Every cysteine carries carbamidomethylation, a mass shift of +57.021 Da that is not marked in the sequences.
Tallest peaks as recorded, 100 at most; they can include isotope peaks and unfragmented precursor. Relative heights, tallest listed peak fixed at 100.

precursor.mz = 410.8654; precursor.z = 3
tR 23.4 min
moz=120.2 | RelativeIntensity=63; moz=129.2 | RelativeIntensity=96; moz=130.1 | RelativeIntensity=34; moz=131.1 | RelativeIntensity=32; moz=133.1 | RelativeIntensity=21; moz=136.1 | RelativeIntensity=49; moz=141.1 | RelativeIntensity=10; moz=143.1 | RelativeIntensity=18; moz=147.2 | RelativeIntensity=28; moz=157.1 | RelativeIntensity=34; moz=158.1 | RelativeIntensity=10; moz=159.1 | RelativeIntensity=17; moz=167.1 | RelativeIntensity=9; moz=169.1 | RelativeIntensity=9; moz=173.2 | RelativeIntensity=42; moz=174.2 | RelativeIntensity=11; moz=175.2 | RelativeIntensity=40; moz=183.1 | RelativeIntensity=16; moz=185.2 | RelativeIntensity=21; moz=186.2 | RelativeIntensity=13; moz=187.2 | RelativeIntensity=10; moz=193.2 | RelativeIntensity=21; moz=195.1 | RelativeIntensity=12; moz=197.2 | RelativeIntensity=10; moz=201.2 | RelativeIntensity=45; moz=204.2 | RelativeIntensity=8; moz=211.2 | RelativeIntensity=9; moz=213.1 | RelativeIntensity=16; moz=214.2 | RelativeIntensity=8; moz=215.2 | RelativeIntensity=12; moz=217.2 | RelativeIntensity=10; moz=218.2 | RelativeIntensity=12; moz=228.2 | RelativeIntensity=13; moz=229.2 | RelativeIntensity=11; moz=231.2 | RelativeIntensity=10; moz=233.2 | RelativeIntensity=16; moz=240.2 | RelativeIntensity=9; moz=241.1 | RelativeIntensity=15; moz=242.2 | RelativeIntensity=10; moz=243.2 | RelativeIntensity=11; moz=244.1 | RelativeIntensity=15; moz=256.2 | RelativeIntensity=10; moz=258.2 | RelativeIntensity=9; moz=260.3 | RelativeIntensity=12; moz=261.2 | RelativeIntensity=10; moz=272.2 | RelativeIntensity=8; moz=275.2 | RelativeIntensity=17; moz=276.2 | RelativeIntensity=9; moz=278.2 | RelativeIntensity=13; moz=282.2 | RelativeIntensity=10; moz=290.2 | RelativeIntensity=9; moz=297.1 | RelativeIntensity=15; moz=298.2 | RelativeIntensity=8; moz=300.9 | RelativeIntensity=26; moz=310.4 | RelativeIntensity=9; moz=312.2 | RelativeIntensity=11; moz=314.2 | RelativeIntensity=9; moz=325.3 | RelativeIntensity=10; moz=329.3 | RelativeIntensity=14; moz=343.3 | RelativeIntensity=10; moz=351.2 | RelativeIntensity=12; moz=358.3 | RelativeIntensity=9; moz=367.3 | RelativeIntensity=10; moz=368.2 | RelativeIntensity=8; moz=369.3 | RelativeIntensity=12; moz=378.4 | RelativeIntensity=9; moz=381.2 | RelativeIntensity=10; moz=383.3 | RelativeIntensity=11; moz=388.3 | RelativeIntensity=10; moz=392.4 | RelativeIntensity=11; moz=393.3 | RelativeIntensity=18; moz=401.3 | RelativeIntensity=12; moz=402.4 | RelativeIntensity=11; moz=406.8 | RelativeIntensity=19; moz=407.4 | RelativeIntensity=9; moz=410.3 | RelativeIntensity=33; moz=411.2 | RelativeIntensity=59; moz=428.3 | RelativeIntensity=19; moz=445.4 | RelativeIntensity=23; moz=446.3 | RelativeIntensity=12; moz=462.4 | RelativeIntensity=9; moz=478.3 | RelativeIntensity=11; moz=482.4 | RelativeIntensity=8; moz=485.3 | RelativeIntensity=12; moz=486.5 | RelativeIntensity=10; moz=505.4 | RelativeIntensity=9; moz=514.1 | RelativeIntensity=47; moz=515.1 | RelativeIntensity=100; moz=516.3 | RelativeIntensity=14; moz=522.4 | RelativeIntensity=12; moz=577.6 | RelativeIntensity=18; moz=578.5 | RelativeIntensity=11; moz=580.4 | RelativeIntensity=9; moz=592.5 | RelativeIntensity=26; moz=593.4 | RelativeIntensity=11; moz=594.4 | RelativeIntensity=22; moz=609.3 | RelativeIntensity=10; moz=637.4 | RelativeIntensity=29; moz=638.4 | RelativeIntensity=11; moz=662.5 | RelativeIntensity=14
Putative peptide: EECGYFGIKK, 0.99
Formula: C55H83N13O17S
Calculated mass: 1229.5751 Da
Intensity explained: 20%
Bonds covered: 7 of 9
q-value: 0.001
From protein: P-type domain-containing protein (A0A913Y570)
Location: 96-105
Taxon: Exaiptasia diaphana
Precursor neutral mass: 1229.574 Da
Order taken from the database: E1-C3
Peak labels:
120.2: imm F
129.2: y1-H2O
136.1: imm Y
147.2: y1
275.2: y2
378.4: y6++
388.3: y3
406.8: y7++
445.4: y4
592.5: y5
593.4: y5 13C

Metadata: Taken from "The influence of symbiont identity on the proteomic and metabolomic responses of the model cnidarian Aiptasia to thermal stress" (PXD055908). Material from Exaiptasia diaphana was analysed. Sample details: material: host tissue fraction (symbionts removed). The digest was prepared with trypsin. MS2 spectra: HCD, acquired on Orbitrap Fusion Lumos. The fragment scans are low resolution (about ±0.5 m/z).